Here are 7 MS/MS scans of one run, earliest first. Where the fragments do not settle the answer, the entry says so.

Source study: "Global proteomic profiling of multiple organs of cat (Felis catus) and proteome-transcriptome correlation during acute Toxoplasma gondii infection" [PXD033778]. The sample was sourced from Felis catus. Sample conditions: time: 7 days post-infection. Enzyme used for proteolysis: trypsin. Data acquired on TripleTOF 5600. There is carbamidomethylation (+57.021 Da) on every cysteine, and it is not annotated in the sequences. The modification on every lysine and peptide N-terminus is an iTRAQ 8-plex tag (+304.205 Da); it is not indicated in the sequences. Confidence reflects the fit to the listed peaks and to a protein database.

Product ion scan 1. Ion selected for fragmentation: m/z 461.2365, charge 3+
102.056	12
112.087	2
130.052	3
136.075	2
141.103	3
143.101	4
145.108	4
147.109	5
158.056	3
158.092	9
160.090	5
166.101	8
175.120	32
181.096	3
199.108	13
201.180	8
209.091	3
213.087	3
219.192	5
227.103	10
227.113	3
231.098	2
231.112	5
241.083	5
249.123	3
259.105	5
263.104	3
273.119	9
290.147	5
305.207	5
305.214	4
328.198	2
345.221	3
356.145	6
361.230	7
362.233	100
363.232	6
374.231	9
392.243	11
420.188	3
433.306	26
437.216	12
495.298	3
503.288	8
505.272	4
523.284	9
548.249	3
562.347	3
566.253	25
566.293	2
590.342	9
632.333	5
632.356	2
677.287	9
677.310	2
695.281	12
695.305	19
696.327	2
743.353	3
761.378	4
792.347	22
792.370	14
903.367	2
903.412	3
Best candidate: GVEPEEFDR [secure, 99%]
Elemental formula: C53[13C]7H92N15[15N]O21
Bond coverage: 7 of 8
Order not fixed by the main ion series: V2-E3
Interpreted peaks:
  175.12 y(1)
  290.15 y(2)
  437.22 y(3)
  566.25 y(4)
  695.31 y(5)
  792.35 y(6)
  362.23 b(1)
  590.34 b(3)
  158.09 y(1)-NH3
  273.12 y(2)-NH3
  420.19 y(3)-NH3
  548.25 y(4)-H2O
  677.29 y(5)-H2O
  903.37 y(7)-H2O
  433.31 a(2)
  562.35 a(3)
  199.11 int. EP-CO
  209.09 int. EP-H2O
  227.10 int. EP
  263.10 int. FD
  356.15 int. EPE
  102.06 immonium E
  112.09 immonium R-NH3
  305.21 cleaved tag

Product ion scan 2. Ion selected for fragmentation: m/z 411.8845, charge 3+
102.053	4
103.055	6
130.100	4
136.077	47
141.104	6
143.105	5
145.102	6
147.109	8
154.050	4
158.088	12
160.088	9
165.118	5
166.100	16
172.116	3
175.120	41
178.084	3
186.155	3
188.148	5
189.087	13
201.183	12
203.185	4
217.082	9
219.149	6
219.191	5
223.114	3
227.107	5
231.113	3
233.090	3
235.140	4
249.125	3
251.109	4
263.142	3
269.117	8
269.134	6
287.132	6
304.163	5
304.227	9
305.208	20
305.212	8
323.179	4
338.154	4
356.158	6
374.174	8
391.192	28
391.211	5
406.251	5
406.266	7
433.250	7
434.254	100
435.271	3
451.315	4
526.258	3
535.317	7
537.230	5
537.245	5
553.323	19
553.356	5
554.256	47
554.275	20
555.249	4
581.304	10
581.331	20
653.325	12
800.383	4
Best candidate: EFVYSER [secure, 99%]
Elemental formula: C49[13C]7H84N13[15N]O17
Bond coverage: 6 of 6
Order not fixed by the main ion series: none
Interpreted peaks:
  175.12 y(1)
  304.16 y(2)
  391.19 y(3)
  554.26 y(4)
  653.33 y(5)
  800.38 y(6)
  434.25 b(1)
  581.33 b(2)
  287.13 y(2)-NH3
  374.17 y(3)-NH3
  537.23 y(4)-NH3
  269.12 y(4)-NH3^2+
  406.27 a(1)
  553.32 a(2)
  189.09 int. SE-CO
  217.08 int. SE
  136.08 immonium Y
  305.21 cleaved tag

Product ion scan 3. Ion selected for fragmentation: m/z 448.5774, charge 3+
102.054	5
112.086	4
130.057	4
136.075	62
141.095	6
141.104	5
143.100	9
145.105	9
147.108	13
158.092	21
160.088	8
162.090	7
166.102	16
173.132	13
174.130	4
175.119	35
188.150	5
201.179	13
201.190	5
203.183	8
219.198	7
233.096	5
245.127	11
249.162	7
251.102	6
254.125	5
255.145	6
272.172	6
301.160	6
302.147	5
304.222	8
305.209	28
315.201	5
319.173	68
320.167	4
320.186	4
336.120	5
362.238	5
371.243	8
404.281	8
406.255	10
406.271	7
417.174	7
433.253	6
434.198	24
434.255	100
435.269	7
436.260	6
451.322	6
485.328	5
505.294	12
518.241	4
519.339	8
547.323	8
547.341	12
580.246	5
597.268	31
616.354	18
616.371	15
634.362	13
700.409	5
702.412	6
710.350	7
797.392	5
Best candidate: ELSLYDGSR [secure, 99%]
Elemental formula: C51[13C]7H94N15[15N]O20
Bond coverage: 7 of 8
Order not fixed by the main ion series: G7-S8
Interpreted peaks:
  175.12 y(1)
  319.17 y(3)
  160.09 y(3)^2+
  434.20 y(4)
  597.27 y(5)
  710.35 y(6)
  797.39 y(7)
  434.26 b(1)
  547.34 b(2)
  634.36 b(3)
  158.09 y(1)-NH3
  245.13 y(2)-NH3
  301.16 y(3)-H2O
  302.15 y(3)-NH3
  417.17 y(4)-NH3
  580.25 y(5)-NH3
  616.35 b(3)-H2O
  406.26 a(1)
  519.34 a(2)
  336.12 int. YDG
  102.05 immonium E
  112.09 immonium R-NH3
  136.08 immonium Y

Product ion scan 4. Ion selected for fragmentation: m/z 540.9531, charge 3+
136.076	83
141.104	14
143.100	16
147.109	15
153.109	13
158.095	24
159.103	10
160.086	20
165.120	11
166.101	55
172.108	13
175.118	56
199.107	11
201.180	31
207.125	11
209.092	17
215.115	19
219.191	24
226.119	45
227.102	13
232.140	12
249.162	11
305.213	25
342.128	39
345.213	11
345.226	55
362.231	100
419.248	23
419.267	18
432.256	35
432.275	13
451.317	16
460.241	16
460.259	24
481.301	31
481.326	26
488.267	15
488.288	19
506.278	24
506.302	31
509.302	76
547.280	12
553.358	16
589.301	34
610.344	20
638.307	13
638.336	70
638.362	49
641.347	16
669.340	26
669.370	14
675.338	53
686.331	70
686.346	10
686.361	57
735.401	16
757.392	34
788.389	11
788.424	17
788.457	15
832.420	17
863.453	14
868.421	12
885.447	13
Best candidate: GGSSASLHNSLMR [uncertain, 50%] or GFEPQAPEDLGR selected as M+1 [outside chance, 20%] or anything else [outside chance, 30%]
Another sequence also explains some of the peaks.
Interpreted peaks (best match):
  175.12 y(1)
  757.39 y(6)
  362.23 b(1)
  419.25 b(2)
  506.28 b(3)
  158.10 y(1)-NH3
  488.27 b(3)-H2O

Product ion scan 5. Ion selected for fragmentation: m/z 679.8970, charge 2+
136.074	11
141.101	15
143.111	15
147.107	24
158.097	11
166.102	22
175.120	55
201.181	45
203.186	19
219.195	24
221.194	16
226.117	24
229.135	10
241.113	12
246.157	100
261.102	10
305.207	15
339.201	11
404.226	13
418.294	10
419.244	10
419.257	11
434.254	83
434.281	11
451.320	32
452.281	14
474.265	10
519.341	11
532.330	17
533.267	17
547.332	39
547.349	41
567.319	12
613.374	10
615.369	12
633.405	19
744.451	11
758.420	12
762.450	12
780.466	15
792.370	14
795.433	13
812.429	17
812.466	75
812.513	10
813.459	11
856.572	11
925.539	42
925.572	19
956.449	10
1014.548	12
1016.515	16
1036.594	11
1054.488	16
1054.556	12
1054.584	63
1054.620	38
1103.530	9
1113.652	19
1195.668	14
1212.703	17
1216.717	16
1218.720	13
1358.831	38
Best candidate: EIPQLLDAR [secure, 99%]
Elemental formula: C53[13C]7H103N16[15N]O18
Bond coverage: 5 of 8
Order not fixed by the main ion series: P3-L5, L6-D7
Interpreted peaks:
  175.12 y(1)
  246.16 y(2)
  474.27 y(4)
  812.47 y(7)
  925.54 y(8)
  434.25 b(1)
  547.33 b(2)
  1113.65 b(7)
  795.43 y(7)-NH3
  519.34 a(2)
  339.20 int. IPQ

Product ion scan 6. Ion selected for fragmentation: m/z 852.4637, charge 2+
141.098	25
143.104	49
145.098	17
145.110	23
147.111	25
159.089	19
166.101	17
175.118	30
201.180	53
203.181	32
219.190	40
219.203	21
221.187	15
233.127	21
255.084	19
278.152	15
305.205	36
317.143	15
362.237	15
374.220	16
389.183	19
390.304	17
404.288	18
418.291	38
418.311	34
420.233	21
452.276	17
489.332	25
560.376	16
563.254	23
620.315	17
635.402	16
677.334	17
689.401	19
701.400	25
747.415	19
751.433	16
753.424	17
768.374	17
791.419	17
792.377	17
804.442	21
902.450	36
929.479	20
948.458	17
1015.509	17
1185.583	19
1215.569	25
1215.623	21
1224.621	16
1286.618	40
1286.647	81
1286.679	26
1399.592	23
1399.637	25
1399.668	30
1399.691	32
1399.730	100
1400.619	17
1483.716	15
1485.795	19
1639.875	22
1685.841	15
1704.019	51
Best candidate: IAAEIAQAEEQAR [secure, 99%]
Elemental formula: C65[13C]7H122N21[15N]O25
Bond coverage: 7 of 12
Order not fixed by the main ion series: A6-E10, Q11-A12
Interpreted peaks:
  175.12 y(1)
  374.22 y(3)
  902.45 y(8)
  1015.51 y(9)
  1286.65 y(12)
  418.29 b(1)
  489.33 b(2)
  560.38 b(3)
  689.40 b(4)
  390.30 a(1)

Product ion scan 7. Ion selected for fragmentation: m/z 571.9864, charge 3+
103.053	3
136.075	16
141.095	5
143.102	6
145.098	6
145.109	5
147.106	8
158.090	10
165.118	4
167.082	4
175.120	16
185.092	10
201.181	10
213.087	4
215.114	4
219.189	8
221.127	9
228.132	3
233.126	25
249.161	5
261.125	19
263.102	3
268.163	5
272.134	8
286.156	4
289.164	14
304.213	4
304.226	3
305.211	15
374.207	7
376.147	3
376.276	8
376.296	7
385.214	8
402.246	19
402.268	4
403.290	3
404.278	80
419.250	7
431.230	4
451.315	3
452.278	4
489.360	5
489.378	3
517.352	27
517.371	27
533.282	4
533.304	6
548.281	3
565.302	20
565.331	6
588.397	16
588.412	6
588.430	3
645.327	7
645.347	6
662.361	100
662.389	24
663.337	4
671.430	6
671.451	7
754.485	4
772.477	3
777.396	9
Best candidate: VLATTFDPYLGGR [secure, 99%]
Elemental formula: C72[13C]7H124N19[15N]O22
Bond coverage: 9 of 12
Order not fixed by the main ion series: T4-F6
Interpreted peaks:
  175.12 y(1)
  289.16 y(3)
  402.25 y(4)
  565.30 y(5)
  662.36 y(6)
  777.40 y(7)
  404.28 b(1)
  517.37 b(2)
  588.40 b(3)
  158.09 y(1)-NH3
  215.11 y(2)-NH3
  272.13 y(3)-NH3
  385.21 y(4)-NH3
  548.28 y(5)-NH3
  645.33 y(6)-NH3
  671.43 b(4)-H2O
  772.48 b(5)-H2O
  489.38 a(2)
  185.09 int. DP-CO
  213.09 int. DP
  228.13 int. LGG
  261.13 int. PY
  263.10 int. FD
  374.21 int. PYL
  431.23 int. PYLG
  136.08 immonium Y
  305.21 cleaved tag